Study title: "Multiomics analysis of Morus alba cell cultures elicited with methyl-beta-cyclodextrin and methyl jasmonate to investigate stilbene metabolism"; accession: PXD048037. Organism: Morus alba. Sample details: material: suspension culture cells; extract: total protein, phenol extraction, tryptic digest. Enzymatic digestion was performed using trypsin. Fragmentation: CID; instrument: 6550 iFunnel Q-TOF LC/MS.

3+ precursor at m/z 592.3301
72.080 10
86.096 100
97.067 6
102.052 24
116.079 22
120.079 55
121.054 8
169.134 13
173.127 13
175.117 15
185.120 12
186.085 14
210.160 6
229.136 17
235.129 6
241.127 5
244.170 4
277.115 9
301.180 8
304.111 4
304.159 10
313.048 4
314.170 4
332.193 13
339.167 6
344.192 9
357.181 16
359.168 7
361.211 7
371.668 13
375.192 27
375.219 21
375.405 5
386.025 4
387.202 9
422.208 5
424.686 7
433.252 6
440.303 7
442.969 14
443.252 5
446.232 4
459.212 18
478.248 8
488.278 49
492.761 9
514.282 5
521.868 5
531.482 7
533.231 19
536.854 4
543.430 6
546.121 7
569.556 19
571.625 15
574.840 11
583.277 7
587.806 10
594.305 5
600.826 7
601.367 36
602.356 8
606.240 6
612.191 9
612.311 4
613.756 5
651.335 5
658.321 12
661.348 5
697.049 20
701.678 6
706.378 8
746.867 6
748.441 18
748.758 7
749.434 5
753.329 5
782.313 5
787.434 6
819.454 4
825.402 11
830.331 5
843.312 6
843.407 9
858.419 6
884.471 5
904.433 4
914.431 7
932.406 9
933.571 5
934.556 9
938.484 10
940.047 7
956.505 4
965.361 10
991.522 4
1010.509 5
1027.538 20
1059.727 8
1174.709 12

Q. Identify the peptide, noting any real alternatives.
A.
  LNASQSLELAFIIAER: 99%

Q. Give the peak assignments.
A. 175.117: y1+, 304.159: y2+, 375.192: y3+, 488.278: y4+, 601.367: y5+, 301.180: y5++, 748.441: y6+, 819.454: y7+, 843.407: b8+, 956.505: b9+, 1027.538: b10+, 357.181: y3-H2O+, 583.277: b6-H2O+, 825.402: b8-H2O+, 938.484: b9-H2O+, 1010.509: b10-NH3+, 314.170: internal ELA, 332.193: internal LAF, 86.096: L/I immonium, 120.079: F immonium

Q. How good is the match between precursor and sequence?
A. The calculated m/z is 592.3281, so the error is +3.4 ppm.

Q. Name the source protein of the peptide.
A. Phospho-2-dehydro-3-deoxyheptonate aldolase (L484_012737, W9RWI1, Morus notabilis), residues 517 to 532; it is shared, with other genes numbering 1.

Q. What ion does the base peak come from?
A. You are looking at L/I immonium at m/z 86.096, which corresponds to the immonium ion of leucine or isoleucine.

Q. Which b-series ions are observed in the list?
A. b8, b9 and b10.